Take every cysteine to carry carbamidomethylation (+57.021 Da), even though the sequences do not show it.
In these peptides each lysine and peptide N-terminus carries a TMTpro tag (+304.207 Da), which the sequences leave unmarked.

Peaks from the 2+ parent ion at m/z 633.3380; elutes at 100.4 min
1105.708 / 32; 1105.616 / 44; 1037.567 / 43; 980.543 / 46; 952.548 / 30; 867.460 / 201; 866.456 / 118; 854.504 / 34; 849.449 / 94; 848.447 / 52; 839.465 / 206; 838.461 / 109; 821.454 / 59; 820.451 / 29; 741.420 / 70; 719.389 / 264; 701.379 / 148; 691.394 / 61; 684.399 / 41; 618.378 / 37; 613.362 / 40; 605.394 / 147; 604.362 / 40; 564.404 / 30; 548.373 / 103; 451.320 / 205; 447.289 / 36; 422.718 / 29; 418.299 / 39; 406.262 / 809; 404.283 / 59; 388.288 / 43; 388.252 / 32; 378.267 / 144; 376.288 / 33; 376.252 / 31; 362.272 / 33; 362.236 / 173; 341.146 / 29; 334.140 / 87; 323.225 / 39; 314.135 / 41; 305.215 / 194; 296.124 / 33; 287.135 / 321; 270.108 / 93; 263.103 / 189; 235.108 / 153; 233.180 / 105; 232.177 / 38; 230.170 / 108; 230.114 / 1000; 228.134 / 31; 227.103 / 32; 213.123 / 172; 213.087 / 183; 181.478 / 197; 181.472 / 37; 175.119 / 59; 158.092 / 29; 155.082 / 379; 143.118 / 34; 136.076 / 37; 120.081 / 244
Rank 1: TPESFLGPN [firm]
Mods: only the fixed ones
Chemical formula: C51[13C]7H89N11[15N]2O18
Precursor error: -0.8 ppm
Explained intensity: 58%
Bonds covered: 5 of 8
Observed mass: 1264.661 Da
Peaks accounted for: 230.11 -> y2; 287.14 -> y3; 406.26 -> b1; 719.39 -> b4; 866.46 -> b5; 213.09 -> y2-NH3; 270.11 -> y3-NH3; 701.38 -> b4-H2O; 848.45 -> b5-H2O; 378.27 -> a1; 604.36 -> a3; 691.39 -> a4; 838.46 -> a5; 155.08 -> internal GP; 227.10 -> internal PE; 235.11 -> internal SF; 296.12 -> internal PES-H2O; 314.14 -> internal PES; 120.08 -> immonium F; 305.22 -> whole tag

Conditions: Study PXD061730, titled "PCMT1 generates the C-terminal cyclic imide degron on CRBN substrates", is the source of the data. Organisms in this study: Homo sapiens and Mus musculus. Recorded for this sample: run type: fraction series; material: hippocampus; tmt channels: wild type and Crbn knockout mice (4 each); fraction: 4. Proteolytic enzyme: trypsin. Spectra were acquired by HCD fragmentation; the instrument was Orbitrap Eclipse.